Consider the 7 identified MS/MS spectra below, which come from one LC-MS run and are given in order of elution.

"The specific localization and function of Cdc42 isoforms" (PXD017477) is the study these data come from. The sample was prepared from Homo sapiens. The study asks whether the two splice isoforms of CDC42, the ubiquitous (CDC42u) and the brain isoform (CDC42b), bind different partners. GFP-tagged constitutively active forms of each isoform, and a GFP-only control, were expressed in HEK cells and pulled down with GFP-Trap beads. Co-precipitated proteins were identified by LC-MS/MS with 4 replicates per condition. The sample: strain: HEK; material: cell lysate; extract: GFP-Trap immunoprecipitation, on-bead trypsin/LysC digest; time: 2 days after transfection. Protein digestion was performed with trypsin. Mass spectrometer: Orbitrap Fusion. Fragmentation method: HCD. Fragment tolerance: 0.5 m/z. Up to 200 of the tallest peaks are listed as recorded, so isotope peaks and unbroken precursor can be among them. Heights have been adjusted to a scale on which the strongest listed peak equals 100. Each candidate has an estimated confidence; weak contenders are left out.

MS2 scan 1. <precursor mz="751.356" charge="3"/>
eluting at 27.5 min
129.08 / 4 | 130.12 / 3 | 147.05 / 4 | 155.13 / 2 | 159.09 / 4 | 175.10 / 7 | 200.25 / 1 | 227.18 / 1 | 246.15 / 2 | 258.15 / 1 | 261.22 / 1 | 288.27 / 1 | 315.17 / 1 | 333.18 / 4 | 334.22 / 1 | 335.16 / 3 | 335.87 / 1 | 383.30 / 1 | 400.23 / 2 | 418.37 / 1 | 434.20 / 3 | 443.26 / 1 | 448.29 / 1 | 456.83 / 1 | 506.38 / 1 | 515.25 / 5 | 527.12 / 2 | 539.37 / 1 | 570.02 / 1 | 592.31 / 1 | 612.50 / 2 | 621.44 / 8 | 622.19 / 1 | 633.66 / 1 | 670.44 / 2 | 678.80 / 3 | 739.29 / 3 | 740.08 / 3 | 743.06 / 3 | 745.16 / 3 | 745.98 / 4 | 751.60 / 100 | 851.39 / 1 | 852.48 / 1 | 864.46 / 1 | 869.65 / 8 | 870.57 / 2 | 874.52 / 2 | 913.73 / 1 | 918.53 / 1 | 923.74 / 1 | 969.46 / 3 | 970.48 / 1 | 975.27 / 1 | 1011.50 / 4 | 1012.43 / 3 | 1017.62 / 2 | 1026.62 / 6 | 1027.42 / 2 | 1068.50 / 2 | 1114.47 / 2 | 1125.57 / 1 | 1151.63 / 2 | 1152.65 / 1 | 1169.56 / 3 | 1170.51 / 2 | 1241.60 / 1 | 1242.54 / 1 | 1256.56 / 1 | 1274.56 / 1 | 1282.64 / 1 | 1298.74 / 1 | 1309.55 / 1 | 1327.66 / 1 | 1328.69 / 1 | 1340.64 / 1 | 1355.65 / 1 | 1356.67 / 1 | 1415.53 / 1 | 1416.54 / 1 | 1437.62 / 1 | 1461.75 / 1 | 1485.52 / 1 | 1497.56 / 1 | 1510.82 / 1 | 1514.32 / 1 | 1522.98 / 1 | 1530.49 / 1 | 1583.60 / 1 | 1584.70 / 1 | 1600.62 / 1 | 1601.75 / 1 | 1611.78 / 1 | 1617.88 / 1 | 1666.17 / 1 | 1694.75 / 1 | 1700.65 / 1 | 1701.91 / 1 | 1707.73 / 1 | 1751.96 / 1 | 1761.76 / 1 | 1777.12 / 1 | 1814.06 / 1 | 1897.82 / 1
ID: AGDRDPLGNDCPEQDRLPQR
Confidence: 0.90
Fragment matches:
| m/z | ion |
|---|---|
| 129.08 | b2 |
| 175.10 | y1 |
| 258.15 | b5²⁺ |
| 335.16 | y5²⁺ |
| 456.83 | y7²⁺ |
| 506.38 | b10²⁺ |
| 515.25 | b5 |
| 570.02 | y9²⁺ |
| 621.44 | y10²⁺ |
| 678.80 | y11²⁺ |
| 869.65 | y15²⁺ |
| 975.27 | b18²⁺ |
| 1011.50 | b10 |
| 1012.43 | b10 iso1 |
| 1114.47 | b11 |
| 1241.60 | y10 |
| 1242.54 | y10 iso1 |
| 1340.64 | b13 |
| 1356.67 | y11 |
| 1510.82 | y13-NH3 |
| 1583.60 | b15 |
| 1584.70 | b15 iso1 |

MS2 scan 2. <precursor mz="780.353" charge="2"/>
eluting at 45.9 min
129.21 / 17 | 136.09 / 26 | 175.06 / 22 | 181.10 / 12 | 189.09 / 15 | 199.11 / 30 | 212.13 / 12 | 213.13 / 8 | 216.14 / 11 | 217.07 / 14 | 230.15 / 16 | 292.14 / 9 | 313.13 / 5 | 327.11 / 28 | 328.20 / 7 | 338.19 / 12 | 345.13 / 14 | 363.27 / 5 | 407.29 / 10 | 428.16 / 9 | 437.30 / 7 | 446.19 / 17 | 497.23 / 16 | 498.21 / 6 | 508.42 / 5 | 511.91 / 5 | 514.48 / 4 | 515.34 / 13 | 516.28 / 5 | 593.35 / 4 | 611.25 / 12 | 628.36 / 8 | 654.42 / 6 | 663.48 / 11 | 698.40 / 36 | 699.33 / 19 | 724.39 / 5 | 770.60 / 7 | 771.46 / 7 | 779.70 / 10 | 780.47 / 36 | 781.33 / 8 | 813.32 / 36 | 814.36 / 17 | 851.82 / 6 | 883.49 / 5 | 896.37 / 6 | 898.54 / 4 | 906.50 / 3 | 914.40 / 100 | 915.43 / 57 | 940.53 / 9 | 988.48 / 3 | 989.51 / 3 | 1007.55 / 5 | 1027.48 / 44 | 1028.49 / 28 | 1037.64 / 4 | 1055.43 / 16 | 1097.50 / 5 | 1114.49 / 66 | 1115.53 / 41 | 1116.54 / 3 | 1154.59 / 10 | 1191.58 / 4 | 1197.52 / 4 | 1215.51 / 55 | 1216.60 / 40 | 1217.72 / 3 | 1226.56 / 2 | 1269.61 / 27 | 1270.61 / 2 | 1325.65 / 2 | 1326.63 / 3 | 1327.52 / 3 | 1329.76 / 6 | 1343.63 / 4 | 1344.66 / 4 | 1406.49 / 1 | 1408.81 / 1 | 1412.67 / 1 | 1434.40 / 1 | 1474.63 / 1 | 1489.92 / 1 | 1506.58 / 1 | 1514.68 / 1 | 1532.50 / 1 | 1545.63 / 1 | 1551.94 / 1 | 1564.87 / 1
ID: DTQTSITDSCAVYR
Confidence: 0.90
Fragment matches:
| m/z | ion |
|---|---|
| 136.09 | immonium Y |
| 175.06 | y1 |
| 189.09 | a2 |
| 199.11 | b2-H2O |
| 217.07 | b2 |
| 327.11 | b3-H2O |
| 338.19 | y2 |
| 345.13 | b3 |
| 407.29 | y7²⁺ |
| 428.16 | b4-H2O |
| 437.30 | y3 |
| 446.19 | b4 |
| 508.42 | y4 |
| 514.48 | y9²⁺ |
| 515.34 | b5-H2O |
| 593.35 | y5-H2O |
| 611.25 | y5 |
| 628.36 | b6-H2O |
| 663.48 | y12-H2O²⁺ |
| 698.40 | y6 |
| 699.33 | y6 iso1 |
| 813.32 | y7 |
| 814.36 | y7 iso1 |
| 896.37 | y8-H2O |
| 914.40 | y8 |
| 915.43 | y8 iso1 |
| 1027.48 | y9 |
| 1028.49 | y9 iso1 |
| 1097.50 | y10-NH3 |
| 1114.49 | y10 |
| 1115.53 | y10 iso1 |
| 1197.52 | y11-H2O |
| 1215.51 | y11 |
| 1216.60 | y11 iso1 |
| 1325.65 | y12-H2O |
| 1326.63 | y12-NH3 |
| 1327.52 | y12-NH3 iso1 |
| 1343.63 | y12 |
| 1344.66 | y12 iso1 |

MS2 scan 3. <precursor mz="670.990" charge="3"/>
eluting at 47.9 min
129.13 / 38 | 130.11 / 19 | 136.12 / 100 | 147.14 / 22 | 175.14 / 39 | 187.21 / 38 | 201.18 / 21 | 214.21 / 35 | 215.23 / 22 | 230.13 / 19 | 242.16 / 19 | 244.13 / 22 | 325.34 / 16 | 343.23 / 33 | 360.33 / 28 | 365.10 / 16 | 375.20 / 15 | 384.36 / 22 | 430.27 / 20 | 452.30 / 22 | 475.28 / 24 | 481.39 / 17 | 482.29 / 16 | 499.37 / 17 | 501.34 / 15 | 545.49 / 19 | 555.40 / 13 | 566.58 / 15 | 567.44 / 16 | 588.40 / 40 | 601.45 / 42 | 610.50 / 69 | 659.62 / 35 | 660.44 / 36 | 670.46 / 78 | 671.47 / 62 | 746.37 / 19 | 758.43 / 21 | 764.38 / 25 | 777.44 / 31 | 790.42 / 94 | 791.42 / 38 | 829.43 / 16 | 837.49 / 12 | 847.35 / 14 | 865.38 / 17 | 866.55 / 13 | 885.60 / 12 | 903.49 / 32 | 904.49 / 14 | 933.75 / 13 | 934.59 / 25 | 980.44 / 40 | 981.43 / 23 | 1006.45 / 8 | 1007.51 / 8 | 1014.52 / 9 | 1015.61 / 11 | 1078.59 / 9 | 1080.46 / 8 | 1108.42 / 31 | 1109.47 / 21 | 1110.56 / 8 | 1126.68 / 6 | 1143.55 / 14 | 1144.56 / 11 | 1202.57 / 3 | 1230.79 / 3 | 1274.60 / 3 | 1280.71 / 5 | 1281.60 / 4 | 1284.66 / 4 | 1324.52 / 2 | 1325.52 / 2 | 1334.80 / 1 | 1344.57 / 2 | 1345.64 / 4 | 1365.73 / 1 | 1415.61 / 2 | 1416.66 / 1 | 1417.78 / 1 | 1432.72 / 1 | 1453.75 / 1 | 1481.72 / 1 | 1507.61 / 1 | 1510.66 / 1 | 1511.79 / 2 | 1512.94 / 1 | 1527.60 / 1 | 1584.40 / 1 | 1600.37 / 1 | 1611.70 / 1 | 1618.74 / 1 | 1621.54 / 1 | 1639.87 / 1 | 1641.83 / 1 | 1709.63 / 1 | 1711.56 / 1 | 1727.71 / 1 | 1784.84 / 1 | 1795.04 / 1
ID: EGRGNYSTDQLCVLDNVK
Confidence: 0.90
Fragment matches:
| m/z | ion |
|---|---|
| 129.13 | y1-H2O |
| 136.12 | immonium Y |
| 147.14 | y1 |
| 187.21 | b2 |
| 343.23 | b3 |
| 360.33 | y3 |
| 452.30 | y8²⁺ |
| 475.28 | y4 |
| 588.40 | y5 |
| 746.37 | b7-H2O |
| 764.38 | b7 |
| 790.42 | y7 |
| 791.42 | y7 iso1 |
| 847.35 | b8-H2O |
| 865.38 | b8 |
| 885.60 | y8-H2O |
| 903.49 | y8 |
| 904.49 | y8 iso1 |
| 980.44 | b9 |
| 981.43 | b9 iso1 |
| 1014.52 | y9-NH3 |
| 1108.42 | b10 |
| 1109.47 | b10 iso1 |
| 1230.79 | y11-NH3 |
| 1324.52 | b12 |
| 1325.52 | b12 iso1 |
| 1334.80 | y12 |

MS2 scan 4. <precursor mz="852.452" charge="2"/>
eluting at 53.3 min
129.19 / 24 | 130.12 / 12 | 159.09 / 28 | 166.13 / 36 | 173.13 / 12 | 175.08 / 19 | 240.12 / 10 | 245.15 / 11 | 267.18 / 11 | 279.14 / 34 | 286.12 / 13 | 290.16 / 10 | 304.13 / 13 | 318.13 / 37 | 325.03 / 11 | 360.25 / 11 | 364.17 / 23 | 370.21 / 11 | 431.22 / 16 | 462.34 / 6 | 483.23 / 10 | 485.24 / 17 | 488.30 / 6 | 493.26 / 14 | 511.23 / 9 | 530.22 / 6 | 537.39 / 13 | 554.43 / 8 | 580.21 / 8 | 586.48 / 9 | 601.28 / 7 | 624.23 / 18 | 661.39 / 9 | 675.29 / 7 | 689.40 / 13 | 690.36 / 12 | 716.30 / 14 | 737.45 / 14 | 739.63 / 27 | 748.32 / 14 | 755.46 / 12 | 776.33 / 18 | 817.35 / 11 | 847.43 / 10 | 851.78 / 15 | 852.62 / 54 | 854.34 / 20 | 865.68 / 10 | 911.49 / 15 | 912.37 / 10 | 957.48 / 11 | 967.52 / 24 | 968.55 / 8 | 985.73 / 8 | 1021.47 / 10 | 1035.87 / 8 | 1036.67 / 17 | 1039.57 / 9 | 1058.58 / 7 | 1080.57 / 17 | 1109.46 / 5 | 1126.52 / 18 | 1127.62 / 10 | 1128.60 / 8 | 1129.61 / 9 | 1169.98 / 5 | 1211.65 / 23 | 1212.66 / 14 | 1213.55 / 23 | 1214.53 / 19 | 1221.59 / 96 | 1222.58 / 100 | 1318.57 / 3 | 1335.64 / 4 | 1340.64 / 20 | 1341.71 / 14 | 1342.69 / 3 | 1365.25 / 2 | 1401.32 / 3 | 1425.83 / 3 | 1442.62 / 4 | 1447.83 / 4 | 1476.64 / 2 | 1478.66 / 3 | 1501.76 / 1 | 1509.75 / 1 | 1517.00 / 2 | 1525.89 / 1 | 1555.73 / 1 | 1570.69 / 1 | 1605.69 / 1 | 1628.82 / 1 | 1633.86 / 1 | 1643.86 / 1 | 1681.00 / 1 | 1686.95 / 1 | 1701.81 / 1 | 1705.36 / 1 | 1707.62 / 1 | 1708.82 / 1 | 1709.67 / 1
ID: LLHEMILVCDAYRK
Confidence: 0.90
Fragment matches:
| m/z | ion |
|---|---|
| 286.12 | y2-NH3 |
| 364.17 | b3 |
| 493.26 | b4 |
| 537.39 | y4 |
| 624.23 | b5 |
| 737.45 | b6 |
| 739.63 | y12²⁺ |
| 755.46 | y6 |
| 967.52 | y8 |
| 968.55 | y8 iso1 |
| 1080.57 | y9 |
| 1211.65 | y10 |
| 1212.66 | y10 iso1 |
| 1221.59 | b11-NH3 |
| 1340.64 | y11 |
| 1341.71 | y11 iso1 |

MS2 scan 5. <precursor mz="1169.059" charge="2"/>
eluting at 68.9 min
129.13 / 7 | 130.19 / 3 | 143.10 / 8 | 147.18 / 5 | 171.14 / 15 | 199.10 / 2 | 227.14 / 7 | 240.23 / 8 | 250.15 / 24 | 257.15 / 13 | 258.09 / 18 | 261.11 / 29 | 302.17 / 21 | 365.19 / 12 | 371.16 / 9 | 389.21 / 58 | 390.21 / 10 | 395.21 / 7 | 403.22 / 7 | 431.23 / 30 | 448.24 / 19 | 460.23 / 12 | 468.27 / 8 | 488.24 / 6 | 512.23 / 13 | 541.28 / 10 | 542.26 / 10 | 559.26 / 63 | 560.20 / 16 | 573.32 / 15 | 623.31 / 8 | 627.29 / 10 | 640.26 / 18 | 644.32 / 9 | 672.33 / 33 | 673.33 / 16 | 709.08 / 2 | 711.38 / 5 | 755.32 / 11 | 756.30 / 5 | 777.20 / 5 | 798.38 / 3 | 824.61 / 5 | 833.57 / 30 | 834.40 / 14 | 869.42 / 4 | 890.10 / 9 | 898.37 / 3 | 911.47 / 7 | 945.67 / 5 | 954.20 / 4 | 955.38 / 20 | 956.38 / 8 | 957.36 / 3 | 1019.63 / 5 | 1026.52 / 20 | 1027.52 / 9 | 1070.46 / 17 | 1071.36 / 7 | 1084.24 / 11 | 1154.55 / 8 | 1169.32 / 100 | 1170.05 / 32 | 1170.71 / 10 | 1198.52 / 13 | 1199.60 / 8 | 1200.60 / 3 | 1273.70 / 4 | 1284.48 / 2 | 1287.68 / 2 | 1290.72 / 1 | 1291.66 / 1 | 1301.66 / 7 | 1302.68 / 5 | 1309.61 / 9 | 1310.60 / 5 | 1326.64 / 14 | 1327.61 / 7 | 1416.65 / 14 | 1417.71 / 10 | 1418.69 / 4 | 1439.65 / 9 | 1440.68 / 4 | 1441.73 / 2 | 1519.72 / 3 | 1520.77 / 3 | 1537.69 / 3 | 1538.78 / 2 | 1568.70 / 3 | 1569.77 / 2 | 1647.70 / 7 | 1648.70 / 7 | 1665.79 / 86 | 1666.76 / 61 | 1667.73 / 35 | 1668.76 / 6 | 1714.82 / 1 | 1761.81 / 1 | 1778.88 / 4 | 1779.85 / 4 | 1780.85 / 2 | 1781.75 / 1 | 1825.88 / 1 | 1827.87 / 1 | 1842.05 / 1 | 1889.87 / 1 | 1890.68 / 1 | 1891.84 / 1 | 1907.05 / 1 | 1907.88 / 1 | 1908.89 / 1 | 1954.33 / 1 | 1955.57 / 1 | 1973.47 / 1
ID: AVMEQIPEIQKDSLDQFDCK
Confidence: 0.90
Fragment matches:
| m/z | ion |
|---|---|
| 129.13 | y1-H2O |
| 143.10 | a2 |
| 147.18 | y1 |
| 171.14 | b2 |
| 250.15 | y2 |
| 302.17 | b3 |
| 365.19 | y3 |
| 403.22 | a4 |
| 431.23 | b4 |
| 512.23 | y4 |
| 541.28 | b5-H2O |
| 542.26 | b5-NH3 |
| 559.26 | b5 |
| 560.20 | b5 iso1 |
| 623.31 | y5-NH3 |
| 640.26 | y5 |
| 644.32 | a6 |
| 672.33 | b6 |
| 673.33 | b6 iso1 |
| 711.38 | y12-H2O²⁺ |
| 755.32 | y6 |
| 756.30 | y6 iso1 |
| 833.57 | y14²⁺ |
| 890.10 | y15²⁺ |
| 898.37 | b8 |
| 954.20 | y16²⁺ |
| 955.38 | y8 |
| 956.38 | y8 iso1 |
| 1070.46 | y9 |
| 1071.36 | y9 iso1 |
| 1084.24 | y18²⁺ |
| 1198.52 | y10 |
| 1199.60 | y10 iso1 |
| 1309.61 | y11-NH3 |
| 1310.60 | y11-NH3 iso1 |
| 1326.64 | y11 |
| 1327.61 | y11 iso1 |
| 1439.65 | y12 |
| 1440.68 | y12 iso1 |
| 1568.70 | y13 |
| 1569.77 | y13 iso1 |
| 1647.70 | y14-H2O |
| 1665.79 | y14 |
| 1666.76 | y14 iso1 |
| 1761.81 | y15-NH3 |
| 1778.88 | y15 |
| 1779.85 | y15 iso1 |
| 1825.88 | b16 |
| 1889.87 | y16-NH3 |
| 1890.68 | y16-NH3 iso1 |

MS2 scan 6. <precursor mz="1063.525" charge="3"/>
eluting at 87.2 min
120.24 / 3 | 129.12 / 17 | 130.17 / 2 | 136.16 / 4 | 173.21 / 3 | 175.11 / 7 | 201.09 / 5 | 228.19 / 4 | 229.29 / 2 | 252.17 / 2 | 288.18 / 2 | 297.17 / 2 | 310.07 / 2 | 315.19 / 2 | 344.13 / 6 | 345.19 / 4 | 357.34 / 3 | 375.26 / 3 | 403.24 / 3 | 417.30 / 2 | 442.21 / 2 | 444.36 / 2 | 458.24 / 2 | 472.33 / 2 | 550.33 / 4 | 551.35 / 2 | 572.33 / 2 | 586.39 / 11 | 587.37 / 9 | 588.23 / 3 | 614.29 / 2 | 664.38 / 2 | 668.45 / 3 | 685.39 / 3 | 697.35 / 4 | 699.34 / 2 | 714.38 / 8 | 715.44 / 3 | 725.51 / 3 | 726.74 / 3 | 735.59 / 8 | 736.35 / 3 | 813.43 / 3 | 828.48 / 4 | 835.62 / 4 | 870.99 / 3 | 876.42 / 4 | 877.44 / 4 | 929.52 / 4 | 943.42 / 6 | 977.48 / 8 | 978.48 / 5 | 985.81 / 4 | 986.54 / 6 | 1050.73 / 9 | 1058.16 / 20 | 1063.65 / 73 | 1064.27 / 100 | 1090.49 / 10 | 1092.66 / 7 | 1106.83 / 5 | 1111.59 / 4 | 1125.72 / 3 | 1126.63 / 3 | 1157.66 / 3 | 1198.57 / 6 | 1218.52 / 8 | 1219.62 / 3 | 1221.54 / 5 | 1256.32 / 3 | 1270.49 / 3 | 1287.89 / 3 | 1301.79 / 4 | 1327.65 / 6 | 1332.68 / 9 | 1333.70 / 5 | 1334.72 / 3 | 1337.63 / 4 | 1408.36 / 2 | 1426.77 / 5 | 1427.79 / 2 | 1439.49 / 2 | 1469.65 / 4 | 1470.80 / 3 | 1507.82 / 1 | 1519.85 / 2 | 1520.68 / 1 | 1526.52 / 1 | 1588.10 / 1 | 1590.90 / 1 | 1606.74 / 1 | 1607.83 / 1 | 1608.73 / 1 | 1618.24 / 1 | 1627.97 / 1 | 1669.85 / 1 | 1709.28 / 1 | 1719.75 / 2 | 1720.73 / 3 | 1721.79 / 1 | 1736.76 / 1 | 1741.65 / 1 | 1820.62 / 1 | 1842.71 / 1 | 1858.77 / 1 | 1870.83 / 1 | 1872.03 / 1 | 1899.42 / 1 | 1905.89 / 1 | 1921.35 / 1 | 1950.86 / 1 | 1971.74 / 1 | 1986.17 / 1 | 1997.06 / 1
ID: SIRDYIQESENIASLHNQITACDAVLER
Confidence: 0.90
Fragment matches:
| m/z | ion |
|---|---|
| 136.16 | immonium Y |
| 173.21 | a2 |
| 175.11 | y1 |
| 201.09 | b2 |
| 357.34 | b3 |
| 403.24 | y7²⁺ |
| 417.30 | y3 |
| 472.33 | b4 |
| 587.37 | y5 |
| 588.23 | y5 iso1 |
| 668.45 | b11²⁺ |
| 685.39 | y6-NH3 |
| 735.59 | y13²⁺ |
| 835.62 | y15²⁺ |
| 870.99 | y16²⁺ |
| 977.48 | y9 |
| 978.48 | y9 iso1 |
| 1090.49 | y10 |
| 1092.66 | y20²⁺ |
| 1106.83 | b19²⁺ |
| 1218.52 | y11 |
| 1219.62 | y11 iso1 |
| 1221.54 | b10 |
| 1301.79 | b23²⁺ |
| 1332.68 | y12 |
| 1333.70 | y12 iso1 |
| 1337.63 | b24²⁺ |
| 1469.65 | y13 |
| 1470.80 | y13 iso1 |
| 1507.82 | b27²⁺ |
| 1519.85 | b13 |
| 1520.68 | b13 iso1 |
| 1606.74 | b14 |
| 1669.85 | y15 |
| 1719.75 | b15 |

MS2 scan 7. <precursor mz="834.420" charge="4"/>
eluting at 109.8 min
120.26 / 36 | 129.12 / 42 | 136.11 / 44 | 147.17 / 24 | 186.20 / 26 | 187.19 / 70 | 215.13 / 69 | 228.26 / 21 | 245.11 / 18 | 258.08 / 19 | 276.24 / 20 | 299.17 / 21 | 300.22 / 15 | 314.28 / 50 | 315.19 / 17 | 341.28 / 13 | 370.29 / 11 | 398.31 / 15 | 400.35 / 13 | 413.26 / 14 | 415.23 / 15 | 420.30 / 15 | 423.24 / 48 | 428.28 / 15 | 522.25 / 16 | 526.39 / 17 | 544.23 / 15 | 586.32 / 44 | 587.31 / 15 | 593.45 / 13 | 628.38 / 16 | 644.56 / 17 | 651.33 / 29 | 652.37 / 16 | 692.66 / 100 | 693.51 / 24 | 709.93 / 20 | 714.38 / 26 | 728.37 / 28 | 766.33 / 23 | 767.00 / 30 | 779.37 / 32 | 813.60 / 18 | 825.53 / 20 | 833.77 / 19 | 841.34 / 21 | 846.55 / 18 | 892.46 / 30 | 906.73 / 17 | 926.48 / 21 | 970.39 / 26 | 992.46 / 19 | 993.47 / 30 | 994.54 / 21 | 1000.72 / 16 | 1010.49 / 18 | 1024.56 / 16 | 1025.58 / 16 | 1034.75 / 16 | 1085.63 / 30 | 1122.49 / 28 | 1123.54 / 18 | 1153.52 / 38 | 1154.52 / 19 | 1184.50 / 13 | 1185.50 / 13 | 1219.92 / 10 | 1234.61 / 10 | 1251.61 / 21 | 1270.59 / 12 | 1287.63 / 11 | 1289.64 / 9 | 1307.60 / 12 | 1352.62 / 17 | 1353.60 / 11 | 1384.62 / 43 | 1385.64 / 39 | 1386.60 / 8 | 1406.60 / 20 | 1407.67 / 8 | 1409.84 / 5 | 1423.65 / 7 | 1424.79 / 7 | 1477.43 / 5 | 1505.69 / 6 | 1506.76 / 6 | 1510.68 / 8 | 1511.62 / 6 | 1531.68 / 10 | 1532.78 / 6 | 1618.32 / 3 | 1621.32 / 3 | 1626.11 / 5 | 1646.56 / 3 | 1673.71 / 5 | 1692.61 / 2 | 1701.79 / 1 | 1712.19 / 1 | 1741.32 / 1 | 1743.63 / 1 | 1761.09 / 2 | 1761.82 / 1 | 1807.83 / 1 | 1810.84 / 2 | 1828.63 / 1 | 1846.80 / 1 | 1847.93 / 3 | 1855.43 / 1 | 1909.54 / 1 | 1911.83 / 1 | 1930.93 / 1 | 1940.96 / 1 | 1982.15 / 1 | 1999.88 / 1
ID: TGMLEELHLEPGVVQGLFPCVDELSDIHTR
Confidence: 0.90
Fragment matches:
| m/z | ion |
|---|---|
| 120.26 | immonium F |
| 258.08 | y2-H2O |
| 276.24 | y2 |
| 413.26 | y3 |
| 526.39 | y4 |
| 644.56 | y11²⁺ |
| 692.66 | y12²⁺ |
| 728.37 | y6 |
| 766.33 | y13²⁺ |
| 841.34 | y7 |
| 892.46 | y24³⁺ |
| 970.39 | y8 |
| 1024.56 | b9 or b19²⁺ |
| 1085.63 | y9 |
| 1153.52 | b10 |
| 1154.52 | b10 iso1 |
| 1184.50 | y10 |
| 1270.59 | y11-NH3 |
| 1287.63 | y11 |
| 1289.64 | b12-H2O |
| 1307.60 | b12 |
| 1384.62 | y12 |
| 1385.64 | y12 iso1 |
| 1406.60 | b13 |
| 1407.67 | b13 iso1 |
| 1505.69 | b14 |
| 1506.76 | b14 iso1 |
| 1531.68 | y13 |
| 1532.78 | y13 iso1 |
| 1673.71 | b16-NH3 |
| 1701.79 | y15 |